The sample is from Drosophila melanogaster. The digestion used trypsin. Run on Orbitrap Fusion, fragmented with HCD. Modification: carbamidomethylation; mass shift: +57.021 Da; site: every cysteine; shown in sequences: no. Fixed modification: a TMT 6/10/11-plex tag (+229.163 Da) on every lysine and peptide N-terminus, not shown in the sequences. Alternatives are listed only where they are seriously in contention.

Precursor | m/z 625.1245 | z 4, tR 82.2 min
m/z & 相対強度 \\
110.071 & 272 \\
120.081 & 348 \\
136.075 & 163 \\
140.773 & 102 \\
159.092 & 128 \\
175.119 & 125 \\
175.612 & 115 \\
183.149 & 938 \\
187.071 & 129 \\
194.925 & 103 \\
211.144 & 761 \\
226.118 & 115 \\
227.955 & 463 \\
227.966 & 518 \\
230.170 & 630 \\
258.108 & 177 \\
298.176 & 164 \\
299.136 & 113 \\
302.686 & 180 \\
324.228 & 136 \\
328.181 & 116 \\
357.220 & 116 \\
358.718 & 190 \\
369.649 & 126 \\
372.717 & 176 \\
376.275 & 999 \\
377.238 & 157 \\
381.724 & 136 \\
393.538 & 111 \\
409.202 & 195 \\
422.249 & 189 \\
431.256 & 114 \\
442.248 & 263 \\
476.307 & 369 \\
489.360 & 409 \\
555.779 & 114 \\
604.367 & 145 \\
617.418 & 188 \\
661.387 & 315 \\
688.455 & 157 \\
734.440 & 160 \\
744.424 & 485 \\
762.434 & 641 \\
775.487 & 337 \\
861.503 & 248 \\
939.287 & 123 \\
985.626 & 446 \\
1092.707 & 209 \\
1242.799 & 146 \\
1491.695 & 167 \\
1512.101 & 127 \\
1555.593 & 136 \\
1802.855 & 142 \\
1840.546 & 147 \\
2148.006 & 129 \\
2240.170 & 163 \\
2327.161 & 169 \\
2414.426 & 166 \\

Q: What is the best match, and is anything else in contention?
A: FVQGTVAEGAPIIPISAQLK [99%]

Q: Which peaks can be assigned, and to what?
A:
- y1, 376.28
- b5, 762.43
- tag ion, 230.17
- b5-H2O, 744.42
- y7, 985.63
- y2, 489.36
- b2, 476.31
- imm. F, 120.08
- y5, 775.49
- b4, 661.39
- b6, 861.50
- y3, 617.42
- int(AEG), 258.11
- int(PIS), 298.18
- a5, 734.44
- b1, 377.24
- y4, 688.46
- b3, 604.37
- int(PII), 324.23
- int(GAP), 226.12

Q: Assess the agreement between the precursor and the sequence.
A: With a calculated m/z of 625.1253, the error comes to -1.3 ppm.

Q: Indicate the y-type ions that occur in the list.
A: y1, y2, y3, y4, y5 and y7.

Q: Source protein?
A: Eukaryotic translation initiation factor 2 subunit 3 (eIF2gamma, Q24208), residues 209 to 228.